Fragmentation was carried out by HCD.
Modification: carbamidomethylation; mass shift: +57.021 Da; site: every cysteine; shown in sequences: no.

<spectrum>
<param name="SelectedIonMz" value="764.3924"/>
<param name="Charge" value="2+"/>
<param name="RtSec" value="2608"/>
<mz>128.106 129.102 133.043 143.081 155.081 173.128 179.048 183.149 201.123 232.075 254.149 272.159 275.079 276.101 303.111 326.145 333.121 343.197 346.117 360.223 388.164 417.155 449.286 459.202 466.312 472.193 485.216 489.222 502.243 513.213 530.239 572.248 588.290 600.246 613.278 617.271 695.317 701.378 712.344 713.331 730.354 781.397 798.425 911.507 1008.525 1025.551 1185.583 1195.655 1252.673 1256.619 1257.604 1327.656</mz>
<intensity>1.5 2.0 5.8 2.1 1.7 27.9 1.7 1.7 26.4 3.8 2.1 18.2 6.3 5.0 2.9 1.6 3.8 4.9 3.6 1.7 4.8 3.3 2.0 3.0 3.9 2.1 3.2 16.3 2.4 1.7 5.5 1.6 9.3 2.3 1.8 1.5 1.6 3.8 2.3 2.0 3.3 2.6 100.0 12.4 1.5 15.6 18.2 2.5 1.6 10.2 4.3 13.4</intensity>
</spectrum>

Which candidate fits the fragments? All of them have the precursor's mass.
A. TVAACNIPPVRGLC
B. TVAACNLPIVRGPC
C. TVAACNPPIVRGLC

The answer is B.

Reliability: confident
Labelled peaks: [(798.425, "y7"), (173.128, "a2"), (201.123, "b2"), (1185.583, "y10"), (272.159, "b3"), (489.222, "y4"), (1025.551, "y9"), (1327.656, "y12"), (911.507, "y8"), (1256.619, "y11"), (588.290, "y5"), (275.079, "int. CN"), (133.043, "imm(C(cam))"), (276.101, "y2"), (343.197, "b4"), (388.164, "int. CNL"), (466.312, "int. PIVR"), (232.075, "int. AC"), (701.378, "y6"), (333.121, "y3"), (346.117, "int. ACN"), (730.354, "b7"), (417.155, "int. AACN"), (485.216, "b5-H2O"), (459.202, "int. ACNL"), (303.111, "int. AAC"), (781.397, "y7-NH3"), (1195.655, "b11"), (600.246, "b6-NH3"), (712.344, "b7-H2O"), (472.193, "y4-NH3"), (254.149, "b3-H2O"), (143.081, "int. AA"), (713.331, "b7-NH3"), (179.048, "y1"), (155.081, "int. GP"), (1252.673, "b12"), (617.271, "b6"), (1008.525, "y9-NH3")]